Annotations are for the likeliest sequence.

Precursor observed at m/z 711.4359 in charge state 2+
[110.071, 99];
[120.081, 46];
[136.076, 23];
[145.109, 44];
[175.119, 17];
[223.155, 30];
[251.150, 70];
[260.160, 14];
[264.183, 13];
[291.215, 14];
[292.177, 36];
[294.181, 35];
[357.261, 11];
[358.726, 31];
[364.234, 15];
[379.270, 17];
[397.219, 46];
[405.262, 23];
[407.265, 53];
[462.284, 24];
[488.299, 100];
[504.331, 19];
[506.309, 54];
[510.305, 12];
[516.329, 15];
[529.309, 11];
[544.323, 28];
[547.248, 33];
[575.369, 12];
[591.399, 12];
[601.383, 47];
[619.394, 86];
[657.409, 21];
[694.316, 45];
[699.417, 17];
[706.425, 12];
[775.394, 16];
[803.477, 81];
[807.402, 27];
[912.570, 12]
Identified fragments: 291.215 y1 +K(+144.10), 706.425 y6, 405.262 b2 +(+144.10)-IF, 506.309 b3 +T, 619.394 b4 +L, 803.477 b6 +PS, 488.299 b3-H2O, 601.383 b4-H2O, 591.399 a4, 120.081 imm(F), 145.109 tag ion
Peptide: (+144.10)-IFTLPSVTAGK(+144.10) (0.95)
Mods: an iTRAQ 4-plex tag on the N-terminus and an iTRAQ 4-plex tag on K11 | Chemical formula: C61[13C]6H112N14[15N]2O17 | Mass error: +2.7 ppm | Explained intensity: 39% | Cleavages seen: 6 of 10 | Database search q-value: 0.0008 | Protein's organism: Mus musculus | Precursor neutral mass: 1420.857 Da

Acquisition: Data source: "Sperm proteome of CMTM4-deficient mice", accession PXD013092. The sample analysed here came from Mus musculus. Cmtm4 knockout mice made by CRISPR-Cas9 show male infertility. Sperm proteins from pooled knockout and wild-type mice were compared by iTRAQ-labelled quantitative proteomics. Experimental condition: material: sperm; itraq mix: Cmtm4 knockout and wild type. Digested with trypsin. Note that the instrument was Q Exactive.